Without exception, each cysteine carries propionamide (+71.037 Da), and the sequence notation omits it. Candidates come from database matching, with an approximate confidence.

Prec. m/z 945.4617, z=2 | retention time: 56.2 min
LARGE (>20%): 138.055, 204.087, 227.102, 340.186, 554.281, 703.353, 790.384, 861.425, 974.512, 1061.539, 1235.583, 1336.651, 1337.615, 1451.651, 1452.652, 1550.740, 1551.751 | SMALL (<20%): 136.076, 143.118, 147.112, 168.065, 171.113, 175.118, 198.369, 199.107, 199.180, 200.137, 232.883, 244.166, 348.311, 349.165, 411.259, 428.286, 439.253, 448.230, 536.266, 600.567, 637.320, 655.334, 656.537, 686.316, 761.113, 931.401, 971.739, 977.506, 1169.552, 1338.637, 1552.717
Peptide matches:
- PEIVDTCSLASPASVCR [0.99]
PTMs: only the fixed ones | Elemental formula: C78H132N22O28S2 | Precursor mass error: +3.5 ppm | Bond coverage: 13 of 16 | Order not shown by the fragments: P1-E2, P12-S14
Fragment ions: y1 = 175.118, a2 = 199.107, b2 = 227.102, b3 = 340.186, y2 = 349.165, a4 = 411.259, b4 = 439.253, y3 = 448.230, b5-H2O = 536.266, b5 = 554.281, b6-H2O = 637.320, b6 = 655.334, y6 = 703.353, y7 = 790.384, y8 = 861.425, y9 = 974.512, y10 = 1061.539, b11-H2O = 1169.552, y11 = 1235.583, y13 = 1451.651, y13+i = 1452.652, y14 = 1550.740, y14+i = 1551.751

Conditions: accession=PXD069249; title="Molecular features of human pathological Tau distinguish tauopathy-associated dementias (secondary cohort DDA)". The sample was sourced from Homo sapiens. Recorded for this sample: material: brain tissue, Brodmann area 39; extract: sarkosyl-insoluble fraction; clinical group: Pick's disease. The digesting enzyme was trypsin. Setup: Q Exactive HF, HCD.